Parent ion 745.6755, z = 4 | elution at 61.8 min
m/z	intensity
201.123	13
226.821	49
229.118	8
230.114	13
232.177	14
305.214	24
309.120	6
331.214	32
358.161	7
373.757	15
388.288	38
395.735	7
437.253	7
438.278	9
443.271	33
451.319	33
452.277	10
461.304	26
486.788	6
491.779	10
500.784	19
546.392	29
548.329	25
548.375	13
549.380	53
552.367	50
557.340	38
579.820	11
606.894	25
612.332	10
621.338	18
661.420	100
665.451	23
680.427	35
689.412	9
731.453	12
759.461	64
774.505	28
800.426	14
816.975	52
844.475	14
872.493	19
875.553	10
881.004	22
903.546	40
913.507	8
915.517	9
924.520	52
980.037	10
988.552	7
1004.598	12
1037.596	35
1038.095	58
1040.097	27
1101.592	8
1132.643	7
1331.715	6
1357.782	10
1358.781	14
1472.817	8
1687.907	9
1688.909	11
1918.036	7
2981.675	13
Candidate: LK[TMTpro]DLETQSQDGTFDK[TMTpro]LTK[TMTpro], probability 0.99
Modifications: a TMTpro tag on K2, a TMTpro tag on K15 and a TMTpro tag on K18 | Precursor error: -0.6 ppm | Share of listed intensity explained: 58% | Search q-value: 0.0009 | Residues the ladder does not order: L1-K2, G11-T12
Peaks accounted for: 201.123 = int DL-CO | 229.118 = int DL | 230.114 = int TQ | 305.214 = whole tag | 331.214 = b3++ | 358.161 = int DLE | 443.271 = b5-H2O++ | 451.319 = y1+ | 452.277 = b5++ | 546.392 = b2+ | 549.380 = y4++ | 552.367 = y2+ | 606.894 = y5++ | 661.420 = b3+ | 665.451 = y3+ | 680.427 = y6++ | 759.461 = y8++ | 774.505 = b4+ | 816.975 = y9++ | 872.493 = y10-NH3++ | 875.553 = a5+ | 881.004 = y10++ | 903.546 = b5+ | 915.517 = y11-H2O++ | 924.520 = y11++ | 980.037 = y12-NH3++ | 988.552 = y12++ | 1004.598 = b6+ | 1132.643 = b7+

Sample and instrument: Digested with trypsin. Instrument for these spectra: Orbitrap Fusion Lumos.